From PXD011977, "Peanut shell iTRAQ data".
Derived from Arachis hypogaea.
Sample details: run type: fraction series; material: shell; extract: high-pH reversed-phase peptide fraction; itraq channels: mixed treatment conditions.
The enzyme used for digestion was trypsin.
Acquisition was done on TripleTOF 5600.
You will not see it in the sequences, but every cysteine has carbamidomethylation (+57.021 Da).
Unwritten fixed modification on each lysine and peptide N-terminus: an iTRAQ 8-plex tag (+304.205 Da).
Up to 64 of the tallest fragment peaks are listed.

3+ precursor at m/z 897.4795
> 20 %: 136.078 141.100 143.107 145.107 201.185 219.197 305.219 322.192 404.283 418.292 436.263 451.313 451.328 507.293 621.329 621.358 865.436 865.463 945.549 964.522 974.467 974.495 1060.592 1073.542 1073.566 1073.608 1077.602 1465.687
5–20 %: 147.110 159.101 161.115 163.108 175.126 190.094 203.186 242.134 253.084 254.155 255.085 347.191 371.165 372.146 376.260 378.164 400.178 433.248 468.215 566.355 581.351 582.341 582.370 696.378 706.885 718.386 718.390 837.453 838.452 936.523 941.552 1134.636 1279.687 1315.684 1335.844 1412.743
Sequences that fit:
1. MANPFVIGSGPPGTN(+0.98)YTVMK	90%
Elemental formula: C107[13C]14H192N28[15N]2O34S2; Monoisotopic mass: 2689.4069 Da; Intensity explained: 30%; Precursor neutral mass: 2689.417 Da; Stretches of unproven order: M1-A2, S9-G10, P12-N15, Y16-V18
Labelled peaks: imm. Y 136.078, y1 451.313, b2 507.293, y2 582.370, b3 621.329, y10^2 706.885, b4 718.386, b5 865.463, y5 945.549, b6 964.522, b7-NH3 1060.592, b7 1077.602, b8 1134.636, y9 1315.684, y10 1412.743